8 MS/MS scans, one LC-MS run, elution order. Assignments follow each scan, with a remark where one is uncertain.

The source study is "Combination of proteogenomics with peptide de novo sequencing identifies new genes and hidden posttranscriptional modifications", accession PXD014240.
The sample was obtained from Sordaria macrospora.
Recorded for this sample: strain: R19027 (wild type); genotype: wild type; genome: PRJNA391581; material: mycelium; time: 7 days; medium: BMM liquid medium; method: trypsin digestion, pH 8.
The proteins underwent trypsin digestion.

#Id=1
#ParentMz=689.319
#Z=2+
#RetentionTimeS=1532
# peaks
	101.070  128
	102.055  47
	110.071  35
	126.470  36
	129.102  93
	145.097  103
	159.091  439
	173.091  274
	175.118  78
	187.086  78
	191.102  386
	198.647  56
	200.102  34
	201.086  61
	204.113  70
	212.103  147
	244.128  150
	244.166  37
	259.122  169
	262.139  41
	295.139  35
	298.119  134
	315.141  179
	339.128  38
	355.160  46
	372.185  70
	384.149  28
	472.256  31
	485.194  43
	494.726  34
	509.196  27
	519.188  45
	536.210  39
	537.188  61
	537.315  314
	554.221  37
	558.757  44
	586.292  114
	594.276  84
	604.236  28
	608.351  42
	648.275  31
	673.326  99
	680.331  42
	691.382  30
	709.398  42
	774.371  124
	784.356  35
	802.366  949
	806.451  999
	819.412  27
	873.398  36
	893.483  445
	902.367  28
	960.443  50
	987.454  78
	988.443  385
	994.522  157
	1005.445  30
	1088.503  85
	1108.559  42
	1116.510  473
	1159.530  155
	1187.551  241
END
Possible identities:
1. TDRVNSEWQATA	0.90
Monoisotopic mass: 1376.6321 Da
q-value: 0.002
From protein: Fucose-specific lectin (SMACR_08704, A0A8S8ZP26)
Position in protein: 262-273
Species: Sordaria macrospora
Order taken from the database: T1-V4, T11-A12
Ion assignments: [(191.102, "y2 +TA"), (262.139, "y3 +A"), (472.256, "b4"), (586.292, "b5 +N"), (673.326, "b6 +S"), (802.366, "b7 +E"), (988.443, "b8 +W"), (494.726, "b8^2"), (1116.510, "b9 +Q"), (558.757, "b9^2"), (1187.551, "b10 +A"), (594.276, "b10^2"), (173.091, "y2-18"), (244.128, "y3-18"), (372.185, "y4-18"), (987.454, "y9-18"), (784.356, "b7-18"), (774.371, "a7"), (1088.503, "a9"), (200.102, "internal-QA"), (101.070, "imm(Q)"), (102.055, "imm(E)"), (159.091, "imm(W)")]

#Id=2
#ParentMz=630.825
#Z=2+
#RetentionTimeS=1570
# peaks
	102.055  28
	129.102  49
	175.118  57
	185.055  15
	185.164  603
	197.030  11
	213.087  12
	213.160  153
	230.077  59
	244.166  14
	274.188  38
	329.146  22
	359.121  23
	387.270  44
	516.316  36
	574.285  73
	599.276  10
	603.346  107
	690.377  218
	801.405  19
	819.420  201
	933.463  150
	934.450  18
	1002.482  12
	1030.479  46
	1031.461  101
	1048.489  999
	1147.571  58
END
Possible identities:
1. IVN[+0.9840]NESSEIVR	0.75
2. IVNN[+0.9840]ESSEIVR	0.20
From protein: Glutathione S-transferase omega-like 2 (SMACR_01776, A0A8S9A670)
Position in protein: 223-233
Species: Sordaria macrospora
Ion assignments (top candidate): [(175.118, "y1 +R"), (274.188, "y2 +V"), (387.270, "y3 +I"), (516.316, "y4 +E"), (603.346, "y5 +S"), (690.377, "y6 +S"), (819.420, "y7 +E"), (933.463, "y8 +N"), (1048.489, "y9 +N[+0.9840]"), (574.285, "y10^2 +V"), (213.160, "b2 +IV"), (801.405, "y7-18"), (1030.479, "y9-18"), (1031.461, "y9-17"), (185.164, "a2"), (230.077, "internal-N[+0.9840]N"), (329.146, "internal-VN[+0.9840]N"), (359.121, "internal-N[+0.9840]NE"), (102.055, "imm(E)")]

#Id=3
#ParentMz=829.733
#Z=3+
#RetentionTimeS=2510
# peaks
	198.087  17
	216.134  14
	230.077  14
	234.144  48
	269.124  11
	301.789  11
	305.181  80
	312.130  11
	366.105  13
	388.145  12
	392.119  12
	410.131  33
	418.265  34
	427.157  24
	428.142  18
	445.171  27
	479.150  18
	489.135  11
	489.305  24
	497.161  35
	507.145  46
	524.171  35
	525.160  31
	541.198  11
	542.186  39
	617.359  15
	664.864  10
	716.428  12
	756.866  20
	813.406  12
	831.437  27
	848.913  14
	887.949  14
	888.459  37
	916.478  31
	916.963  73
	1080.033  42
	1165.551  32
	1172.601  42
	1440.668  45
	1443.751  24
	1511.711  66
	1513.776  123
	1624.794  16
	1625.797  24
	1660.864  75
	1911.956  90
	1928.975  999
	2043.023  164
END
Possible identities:
1. GTGNDNPGNFANRPTEEVQAIASK	0.99
Monoisotopic mass: 2486.1786 Da
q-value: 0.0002
From protein: Conidiation-specific protein 10 (SMACR_03018, A0A8S8ZJL9)
Position in protein: 3-26
Species: Sordaria macrospora
Order taken from the database: G1-D5, A11-N12, P14-E17, S23-K24
Ion assignments: [(234.144, "y2 +SK"), (305.181, "y3 +A"), (418.265, "y4 +I"), (489.305, "y5 +A"), (617.359, "y6 +Q"), (716.428, "y7 +V"), (1172.601, "y11"), (664.864, "y12^2 +R"), (1513.776, "y14 +AN"), (1660.864, "y15 +F"), (887.949, "y16^2 +N"), (916.478, "y17^2 +G"), (1928.975, "y18 +P"), (2043.023, "y19 +N"), (445.171, "b5"), (216.134, "y2-18"), (1911.956, "y18-17"), (198.087, "b3-18"), (312.130, "b4-18"), (427.157, "b5-18"), (428.142, "b5-17"), (541.198, "b6-18"), (542.186, "b6-17"), (230.077, "internal-ND"), (269.124, "internal-NPG"), (388.145, "internal-TGND")]

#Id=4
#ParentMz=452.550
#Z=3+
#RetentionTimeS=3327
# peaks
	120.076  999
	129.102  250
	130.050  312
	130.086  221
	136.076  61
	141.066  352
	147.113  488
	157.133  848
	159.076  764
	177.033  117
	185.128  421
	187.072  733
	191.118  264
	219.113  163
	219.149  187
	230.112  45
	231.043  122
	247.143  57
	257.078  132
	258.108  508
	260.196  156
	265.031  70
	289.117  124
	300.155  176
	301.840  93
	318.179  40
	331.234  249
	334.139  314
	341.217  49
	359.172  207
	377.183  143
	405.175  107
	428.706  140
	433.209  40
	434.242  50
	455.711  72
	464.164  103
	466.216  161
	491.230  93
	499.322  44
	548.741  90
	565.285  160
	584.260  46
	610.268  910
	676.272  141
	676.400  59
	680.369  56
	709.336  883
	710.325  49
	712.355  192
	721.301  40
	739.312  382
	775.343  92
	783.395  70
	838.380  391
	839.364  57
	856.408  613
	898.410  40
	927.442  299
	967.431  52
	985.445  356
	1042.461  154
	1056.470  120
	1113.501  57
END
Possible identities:
1. IADAFVC[+305.0682]ALK	0.90
Monoisotopic mass: 1354.6261 Da
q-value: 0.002
From protein: Phosphoacetylglucosamine mutase (SMACR_05188, A0A8S8ZSI7)
Position in protein: 197-206
Species: Sordaria macrospora
Order taken from the database: I1-A2
Ion assignments: [(147.113, "y1 +K"), (260.196, "y2 +L"), (331.234, "y3 +A"), (739.312, "y4 +C[+305.0682]"), (838.380, "y5 +V"), (985.445, "y6 +F"), (185.128, "b2 +IA"), (300.155, "b3 +D"), (129.102, "y1-18"), (130.086, "y1-17"), (721.301, "y4-18"), (157.133, "a2"), (258.108, "internal-ADA"), (318.179, "internal-AFV"), (334.139, "internal-DAF"), (405.175, "internal-ADAF"), (433.209, "internal-DAFV")]

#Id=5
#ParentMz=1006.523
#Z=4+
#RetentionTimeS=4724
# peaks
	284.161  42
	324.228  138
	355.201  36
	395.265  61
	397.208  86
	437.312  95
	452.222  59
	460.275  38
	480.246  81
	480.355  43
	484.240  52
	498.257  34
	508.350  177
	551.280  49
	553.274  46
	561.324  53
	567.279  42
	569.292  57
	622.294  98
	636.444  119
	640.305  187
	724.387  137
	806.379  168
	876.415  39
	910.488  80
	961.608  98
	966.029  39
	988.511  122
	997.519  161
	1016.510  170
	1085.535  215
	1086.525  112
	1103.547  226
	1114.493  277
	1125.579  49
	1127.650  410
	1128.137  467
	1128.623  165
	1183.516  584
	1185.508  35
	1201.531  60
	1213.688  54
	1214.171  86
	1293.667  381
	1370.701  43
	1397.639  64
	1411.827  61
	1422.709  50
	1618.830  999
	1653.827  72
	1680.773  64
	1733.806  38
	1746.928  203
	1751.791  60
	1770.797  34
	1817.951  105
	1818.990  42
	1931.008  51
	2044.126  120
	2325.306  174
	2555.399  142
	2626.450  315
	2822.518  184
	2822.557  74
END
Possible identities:
1. ATAAHTSPS[+79.9663]PISPVAETAPIILAKPVEPAQSSVYTALEK	0.95
Monoisotopic mass: 4022.0653 Da
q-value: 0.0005
From protein: glucosamine-6-phosphate deaminase (SMACR_03835, A0A8S8ZHP8)
Position in protein: 296-334
Species: Sordaria macrospora
Order taken from the database: A1-H5, P8-I11, P13-V14, A18-I20, P25-V26, P28-A29, S32-V33, A36-K39
Ion assignments: [(460.275, "y4"), (561.324, "y5 +T"), (724.387, "y6 +Y"), (910.488, "y8 +SV"), (997.519, "y9 +S"), (1125.579, "y10 +Q"), (1293.667, "y12 +PA"), (1422.709, "y13 +E"), (1618.830, "y15 +PV"), (1746.928, "y16 +K"), (1817.951, "y17 +A"), (966.029, "y18^2 +L"), (2044.126, "y19 +I"), (2325.306, "y22 +API"), (1213.688, "y23^2 +T"), (2555.399, "y24 +E"), (2626.450, "y25 +A"), (2822.557, "y27 +PV"), (452.222, "b5"), (553.274, "b6 +T"), (640.305, "b7 +S"), (1114.493, "b11"), (1201.531, "b12 +S"), (1397.639, "b14 +PV"), (622.294, "b7-18"), (806.379, "b9-98"), (1016.510, "b11-98"), (1183.516, "b12-18"), (1370.701, "b15-98"), (1680.773, "b17-18"), (1751.791, "b18-18"), (284.161, "internal-SPV"), (324.228, "internal-PII"), (395.265, "internal-APII"), (397.208, "internal-PVAE"), (437.312, "internal-PIIL"), (498.257, "internal-PVAET"), (508.350, "internal-PIILA"), (569.292, "internal-PVAETA"), (636.444, "internal-PIILAK")]

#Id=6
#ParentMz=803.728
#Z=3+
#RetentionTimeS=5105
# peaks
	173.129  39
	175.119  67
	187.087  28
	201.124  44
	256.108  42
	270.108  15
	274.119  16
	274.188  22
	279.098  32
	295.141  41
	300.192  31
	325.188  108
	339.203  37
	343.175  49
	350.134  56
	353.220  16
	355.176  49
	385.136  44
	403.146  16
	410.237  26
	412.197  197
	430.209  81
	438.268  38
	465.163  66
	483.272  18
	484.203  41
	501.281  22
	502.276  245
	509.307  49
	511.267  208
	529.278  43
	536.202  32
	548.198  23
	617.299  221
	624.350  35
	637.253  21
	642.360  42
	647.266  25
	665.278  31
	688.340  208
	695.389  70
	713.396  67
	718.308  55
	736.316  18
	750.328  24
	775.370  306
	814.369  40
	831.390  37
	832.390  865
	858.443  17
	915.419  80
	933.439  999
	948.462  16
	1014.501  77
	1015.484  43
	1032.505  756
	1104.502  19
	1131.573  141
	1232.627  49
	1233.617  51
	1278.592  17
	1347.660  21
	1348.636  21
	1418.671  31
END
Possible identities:
1. GVWSVLAYDADTVVTGSADNNVR	0.75
Ion assignments: [(175.119, "y1 +R"), (274.188, "y2 +V"), (502.276, "y4 +NN"), (617.299, "y5 +D"), (688.340, "y6 +A"), (775.370, "y7 +S"), (832.390, "y8 +G"), (933.439, "y9 +T"), (1032.505, "y10 +V"), (1131.573, "y11 +V"), (1232.627, "y12 +T"), (1347.660, "y13 +D"), (1418.671, "y14 +A"), (343.175, "b3 +GVW"), (430.209, "b4 +S"), (529.278, "b5 +V"), (642.360, "b6 +L"), (713.396, "b7 +A"), (1278.592, "b12"), (814.369, "y8-18"), (915.419, "y9-18"), (1014.501, "y10-18"), (1015.484, "y10-17"), (412.197, "b4-18"), (511.267, "b5-18"), (624.350, "b6-18"), (695.389, "b7-18"), (858.443, "b8-18"), (501.281, "a5"), (173.129, "internal-TV-28"), (201.124, "internal-TV"), (256.108, "internal-WS-18"), (274.119, "internal-WS"), (279.098, "internal-YD"), (300.192, "internal-SVL"), (350.134, "internal-AYD"), (403.146, "internal-DADT"), (465.163, "internal-YDAD")]

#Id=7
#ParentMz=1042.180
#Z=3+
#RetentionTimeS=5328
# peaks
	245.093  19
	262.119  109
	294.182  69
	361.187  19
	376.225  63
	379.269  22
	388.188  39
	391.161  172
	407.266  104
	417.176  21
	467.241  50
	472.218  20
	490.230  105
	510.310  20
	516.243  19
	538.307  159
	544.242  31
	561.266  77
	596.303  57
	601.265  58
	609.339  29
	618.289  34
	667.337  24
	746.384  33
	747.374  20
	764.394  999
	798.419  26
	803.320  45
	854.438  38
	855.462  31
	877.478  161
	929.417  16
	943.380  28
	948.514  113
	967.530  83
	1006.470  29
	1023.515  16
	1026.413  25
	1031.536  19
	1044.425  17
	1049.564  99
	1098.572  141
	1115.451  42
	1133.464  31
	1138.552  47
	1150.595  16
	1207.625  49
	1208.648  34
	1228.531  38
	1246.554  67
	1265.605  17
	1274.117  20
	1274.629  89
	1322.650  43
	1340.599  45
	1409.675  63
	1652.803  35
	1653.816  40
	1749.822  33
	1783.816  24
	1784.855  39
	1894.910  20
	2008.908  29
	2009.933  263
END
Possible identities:
1. NFEVAPPVLM[+15.9949]PYGPADSDGTTAIPAGYTQK via the M+1 peak	0.85
2. NFEVAPPVLMP[+15.9949]YGPADSDGTTAIPAGYTQK via the M+1 peak	0.05
Monoisotopic mass: 3122.4907 Da
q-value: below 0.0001
From protein: Peptide N-acetyl-beta-D-glucosaminyl asparaginase amidase A N-terminal domain-containing protein (SMACR_08359, A0A8S8ZKQ0)
Position in protein: 163-192
Species: Sordaria macrospora
Order taken from the database: N1-F2, P6-V8, P11-Y12, G13-D16, G26-Y27, T28-K30
Ion assignments (top candidate): [(376.225, "y3 +TQK"), (596.303, "y5 +GY"), (667.337, "y6 +A"), (764.394, "y7 +P"), (877.478, "y8 +I"), (948.514, "y9 +A"), (1049.564, "y10 +T"), (1150.595, "y11 +T"), (1207.625, "y12 +G"), (1322.650, "y13 +D"), (1409.675, "y14 +S"), (1749.822, "y18"), (2009.933, "y20 +PY"), (262.119, "b2 +NF"), (391.161, "b3 +E"), (490.230, "b4 +V"), (561.266, "b5 +A"), (854.438, "b8 +PPV"), (967.530, "b9 +L"), (746.384, "y7-18"), (747.374, "y7-17"), (1031.536, "y10-18"), (1894.910, "y19-18"), (245.093, "b2-17"), (472.218, "b4-18"), (544.242, "b5-17"), (1783.816, "b17-18"), (294.182, "internal-PPV"), (407.266, "internal-PPVL"), (601.265, "internal-PYGPAD"), (618.289, "internal-PAGYTQ")]

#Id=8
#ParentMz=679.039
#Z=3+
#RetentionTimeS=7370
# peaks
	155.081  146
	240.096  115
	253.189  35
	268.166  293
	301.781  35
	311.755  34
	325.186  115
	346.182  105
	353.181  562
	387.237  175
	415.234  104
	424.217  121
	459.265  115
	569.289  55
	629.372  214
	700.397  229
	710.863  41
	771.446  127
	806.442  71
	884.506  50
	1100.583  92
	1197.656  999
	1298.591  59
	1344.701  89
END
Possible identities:
1. AN[-17.0265]ALAPGLFPSELAAGLIGNR	0.70
Ion assignments: [(346.182, "y3 +GNR"), (459.265, "y4 +I"), (629.372, "y6 +GL"), (700.397, "y7 +A"), (771.446, "y8 +A"), (1100.583, "y11 +SEL"), (1197.656, "y12 +P"), (1344.701, "y13 +F"), (806.442, "y16^2 +PGL"), (240.096, "b3 +AN[-17.0265]A"), (353.181, "b4 +L"), (424.217, "b5 +A"), (325.186, "a4"), (155.081, "internal-PG"), (268.166, "internal-PGL"), (415.234, "internal-PGLF"), (569.289, "internal-PSELAA")]